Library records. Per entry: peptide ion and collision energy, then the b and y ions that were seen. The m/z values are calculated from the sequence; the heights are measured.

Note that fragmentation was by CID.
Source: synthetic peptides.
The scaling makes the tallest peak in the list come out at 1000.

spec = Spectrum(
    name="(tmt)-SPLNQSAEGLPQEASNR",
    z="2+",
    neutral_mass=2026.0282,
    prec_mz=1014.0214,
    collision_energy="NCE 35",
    masses=[289.162, 317.202, 376.194, 447.231, 527.339, 576.274, 641.382, 704.332, 750.856, 769.441, 801.385, 855.924, 856.473, 914.469, 927.510, 971.490, 1056.552, 1100.533, 1113.574, 1171.570, 1226.658, 1258.602, 1386.661, 1451.769, 1500.704, 1580.812, 1613.788, 1651.849, 1710.841, 1738.881, 1852.924],
    heights=[20, 100, 30, 150, 70, 50, 120, 20, 10, 160, 1000, 50, 180, 80, 120, 560, 390, 180, 290, 190, 710, 300, 90, 40, 110, 90, 20, 30, 380, 10, 50],
    ion=["y2", "b1", "y3", "y4", "b3", "y5", "b4", "y6", "y14²⁺", "b5", "y7", "y16²⁺", "b6", "y8", "b7", "y9", "b8", "y10", "b9", "y11", "b10", "y12", "y13", "b12", "y14", "b13", "y15", "b14", "y16", "b15", "b16"]
)

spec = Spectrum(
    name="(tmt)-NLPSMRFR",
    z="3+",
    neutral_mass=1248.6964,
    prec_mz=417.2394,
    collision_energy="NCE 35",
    masses=[175.119, 305.168, 322.187, 344.213, 397.211, 453.753, 457.297, 464.765, 538.300, 641.382],
    heights=[182, 136, 182, 409, 227, 136, 1000, 409, 273, 136],
    ion=["y1", "y4²⁺", "y2", "b1", "y6²⁺", "y7²⁺", "b2", "b6²⁺", "b7²⁺", "b4"]
)

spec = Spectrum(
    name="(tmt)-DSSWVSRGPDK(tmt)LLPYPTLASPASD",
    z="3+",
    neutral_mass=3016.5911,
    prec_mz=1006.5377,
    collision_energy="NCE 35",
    masses=[345.197, 389.167, 476.199, 519.261, 524.275, 552.785, 658.825, 660.320, 705.341, 804.409, 837.454, 858.420, 891.441, 893.996, 908.998, 950.538, 957.525, 986.035, 1047.542, 1064.086, 1080.596, 1107.602, 1118.536, 1129.123, 1157.136, 1179.646, 1231.620, 1236.189, 1250.176, 1271.707, 1293.692, 1315.223, 1316.643, 1337.208, 1399.268, 1701.962, 1900.069],
    heights=[62, 150, 75, 25, 25, 13, 788, 75, 50, 50, 125, 150, 13, 338, 113, 975, 38, 25, 25, 50, 775, 25, 163, 25, 38, 175, 25, 338, 38, 813, 88, 1000, 438, 175, 38, 138, 50],
    ion=["b1", "y4", "y5", "b3", "b7²⁺", "b8²⁺", "b10²⁺", "y7", "b4", "b5", "b11²⁺", "y9", "b6", "b12²⁺", "y15²⁺", "b13²⁺", "y16²⁺", "y17²⁺", "b7", "y18²⁺", "b15²⁺", "y19²⁺", "y11", "b16²⁺", "y20²⁺", "b17²⁺", "y12", "b18²⁺", "y21²⁺", "b19²⁺", "y22²⁺", "b20²⁺", "b10", "y23²⁺", "b22²⁺", "y14", "b13"]
)

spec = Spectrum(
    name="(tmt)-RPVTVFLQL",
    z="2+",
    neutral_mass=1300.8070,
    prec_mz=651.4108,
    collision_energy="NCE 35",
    masses=[260.160, 373.245, 386.271, 391.758, 465.292, 520.313, 521.834, 582.393, 585.863, 619.381, 683.440, 782.509, 929.577, 1042.661, 1170.720],
    heights=[20, 10, 30, 30, 140, 30, 280, 20, 1000, 20, 10, 70, 100, 180, 10],
    ion=["y2", "y3", "b1", "b5²⁺", "b6²⁺", "y4", "b7²⁺", "b3", "b8²⁺", "y5", "b4", "b5", "b6", "b7", "b8"]
)

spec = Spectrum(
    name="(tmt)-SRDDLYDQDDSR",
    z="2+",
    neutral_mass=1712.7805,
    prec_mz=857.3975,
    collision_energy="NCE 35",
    masses=[262.151, 317.202, 377.178, 473.303, 490.256, 492.205, 547.769, 588.330, 611.799, 620.263, 621.249, 669.312, 703.357, 726.826, 735.290, 770.342, 816.441, 898.354, 979.505, 1011.438, 1094.532, 1126.465, 1222.590, 1241.492, 1337.617, 1452.644, 1539.676],
    heights=[350, 10, 240, 70, 20, 20, 40, 260, 10, 730, 100, 40, 470, 70, 40, 50, 30, 30, 50, 430, 1000, 280, 20, 90, 360, 770, 30],
    ion=["y2", "b1", "y3", "b2", "b6²⁺", "y4", "b7²⁺", "b3", "b8²⁺", "y5", "y10²⁺", "b9²⁺", "b4", "b10²⁺", "y6", "b11²⁺", "b5", "y7", "b6", "y8", "b7", "y9", "b8", "y10", "b9", "b10", "b11"]
)

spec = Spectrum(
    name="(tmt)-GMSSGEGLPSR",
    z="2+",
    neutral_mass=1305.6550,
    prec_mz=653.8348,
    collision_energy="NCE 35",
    masses=[262.151, 287.192, 359.204, 418.232, 472.288, 505.264, 529.309, 592.296, 649.318, 715.373, 778.360, 802.405, 835.382, 889.437, 948.466, 1020.478, 1045.519, 1132.551],
    heights=[10, 80, 170, 120, 30, 100, 1000, 100, 10, 70, 860, 150, 310, 190, 970, 80, 10, 130],
    ion=["y2", "b1", "y3", "b2", "y4", "b3", "y5", "b4", "b5", "y7", "b6", "y8", "b7", "y9", "b8", "y10", "b9", "b10"]
)

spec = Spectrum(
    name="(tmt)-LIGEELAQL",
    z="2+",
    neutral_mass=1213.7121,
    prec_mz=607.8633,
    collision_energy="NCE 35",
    masses=[260.160, 331.198, 343.254, 444.282, 456.338, 513.360, 573.324, 642.402, 771.445, 884.529, 955.566, 1083.625],
    heights=[240, 120, 120, 80, 120, 40, 40, 80, 400, 840, 1000, 40],
    ion=["y2", "y3", "b1", "y4", "b2", "b3", "y5", "b4", "b5", "b6", "b7", "b8"]
)

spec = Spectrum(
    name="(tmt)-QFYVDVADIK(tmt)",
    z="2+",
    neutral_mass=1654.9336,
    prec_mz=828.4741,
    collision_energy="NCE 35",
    masses=[358.229, 376.276, 387.750, 445.263, 489.360, 505.297, 576.329, 604.387, 649.863, 668.361, 675.424, 767.429, 774.492, 882.456, 889.519, 981.524, 988.588, 1052.561, 1151.651, 1167.588, 1280.672, 1298.719],
    heights=[220, 190, 40, 10, 1000, 200, 10, 170, 10, 350, 210, 270, 520, 650, 220, 190, 170, 130, 170, 750, 90, 220],
    ion=["b1", "y1", "y5²⁺", "y6²⁺", "y2", "b2", "y8²⁺", "y3", "y9²⁺", "b3", "y4", "b4", "y5", "b5", "y6", "b6", "y7", "b7", "y8", "b8", "b9", "y9"]
)

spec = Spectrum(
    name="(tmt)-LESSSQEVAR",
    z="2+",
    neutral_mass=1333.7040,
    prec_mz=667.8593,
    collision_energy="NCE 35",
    masses=[246.156, 343.254, 345.224, 432.215, 472.297, 474.267, 559.329, 602.326, 646.361, 689.358, 733.393, 776.390, 861.452, 863.422, 990.494, 992.464, 1089.562, 1160.600],
    heights=[40, 380, 410, 10, 680, 60, 220, 90, 340, 140, 210, 230, 320, 890, 1000, 810, 410, 440],
    ion=["y2", "b1", "y3", "y8²⁺", "b2", "y4", "b3", "y5", "b4", "y6", "b5", "y7", "b6", "y8", "b7", "y9", "b8", "b9"]
)

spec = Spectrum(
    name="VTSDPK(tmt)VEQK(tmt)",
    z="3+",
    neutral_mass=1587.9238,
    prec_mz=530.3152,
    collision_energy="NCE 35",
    masses=[188.642, 201.123, 252.671, 288.155, 317.192, 366.726, 376.276, 403.182, 429.250, 478.784, 500.235, 504.334, 543.306, 545.355, 593.882, 607.335, 633.377, 651.395, 694.911, 732.445, 745.435, 857.493, 956.561],
    heights=[10, 90, 20, 20, 30, 60, 200, 170, 90, 440, 90, 440, 290, 50, 1000, 120, 310, 200, 810, 70, 100, 20, 10],
    ion=["y1²⁺", "b2", "y2²⁺", "b3", "y3²⁺", "y4²⁺", "y1", "b4", "b6²⁺", "b7²⁺", "b5", "y2", "b8²⁺", "y5²⁺", "y6²⁺", "b9²⁺", "y3", "y7²⁺", "y8²⁺", "y4", "y9²⁺", "b6", "b7"]
)

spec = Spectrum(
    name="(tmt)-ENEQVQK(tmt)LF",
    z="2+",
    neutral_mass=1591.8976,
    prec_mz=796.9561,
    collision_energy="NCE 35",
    masses=[359.213, 473.256, 602.298, 636.428, 657.875, 714.417, 730.357, 764.487, 829.425, 863.555, 957.484, 991.614, 1120.656, 1234.699],
    heights=[80, 60, 180, 150, 990, 1000, 180, 190, 140, 110, 120, 130, 40, 100],
    ion=["b1", "b2", "b3", "y3", "b7²⁺", "b8²⁺", "b4", "y4", "b5", "y5", "b6", "y6", "y7", "y8"]
)

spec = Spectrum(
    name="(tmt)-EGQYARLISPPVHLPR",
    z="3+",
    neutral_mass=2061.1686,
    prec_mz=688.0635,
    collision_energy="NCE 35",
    masses=[261.661, 272.172, 359.213, 359.722, 385.256, 408.248, 416.234, 451.764, 467.751, 522.315, 524.293, 544.293, 564.848, 580.835, 621.383, 624.351, 642.899, 672.877, 678.417, 707.356, 718.436, 721.404, 759.949, 770.938, 778.393, 815.489, 823.978, 839.467, 852.489, 896.009, 902.521, 934.494, 944.536, 1015.605, 1047.578, 1128.689, 1160.662, 1247.695, 1540.869],
    heights=[20, 90, 90, 20, 40, 130, 40, 10, 280, 80, 90, 220, 40, 160, 50, 240, 70, 110, 150, 180, 180, 230, 120, 1000, 130, 510, 50, 840, 480, 180, 380, 20, 170, 160, 20, 190, 30, 50, 50],
    ion=["y4²⁺", "y2", "b1", "y6²⁺", "y3", "y7²⁺", "b2", "y8²⁺", "b6²⁺", "y4", "b7²⁺", "b3", "y10²⁺", "b8²⁺", "y5", "b9²⁺", "y11²⁺", "b10²⁺", "y12²⁺", "b4", "y6", "b11²⁺", "y13²⁺", "b12²⁺", "b5", "y7", "y14²⁺", "b13²⁺", "y15²⁺", "b14²⁺", "y8", "b6", "b15²⁺", "y9", "b7", "y10", "b8", "b9", "b12"]
)

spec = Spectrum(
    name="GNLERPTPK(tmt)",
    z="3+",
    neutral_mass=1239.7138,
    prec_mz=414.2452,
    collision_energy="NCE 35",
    masses=[172.072, 237.168, 285.156, 287.692, 334.180, 336.218, 376.276, 384.704, 433.230, 473.328, 478.790, 535.332, 570.299, 574.376, 671.429, 768.400],
    heights=[140, 360, 150, 10, 170, 90, 490, 270, 60, 380, 630, 1000, 30, 30, 40, 50],
    ion=["b2", "y2²⁺", "b3", "y3²⁺", "b6²⁺", "y4²⁺", "y1", "b7²⁺", "b8²⁺", "y2", "y6²⁺", "y7²⁺", "b5", "y3", "y4", "b7"]
)

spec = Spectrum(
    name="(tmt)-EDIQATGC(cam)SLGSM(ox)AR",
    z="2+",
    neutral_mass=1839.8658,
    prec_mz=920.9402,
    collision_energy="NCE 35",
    masses=[359.213, 474.240, 537.245, 587.324, 650.329, 715.382, 737.361, 786.419, 887.467, 897.392, 944.489, 954.413, 1055.461, 1104.519, 1126.498, 1191.551, 1254.557, 1304.635, 1361.657, 1367.641, 1448.689, 1482.667, 1595.724, 1666.761],
    heights=[130, 1000, 50, 270, 30, 390, 50, 310, 190, 50, 60, 130, 160, 100, 180, 160, 160, 330, 50, 390, 40, 80, 10, 30],
    ion=["b1", "b2", "y5", "b3", "y6", "b4", "y7", "b5", "b6", "y8", "b7", "y9", "y10", "b8", "y11", "b9", "y12", "b10", "b11", "y13", "b12", "y14", "b13", "b14"]
)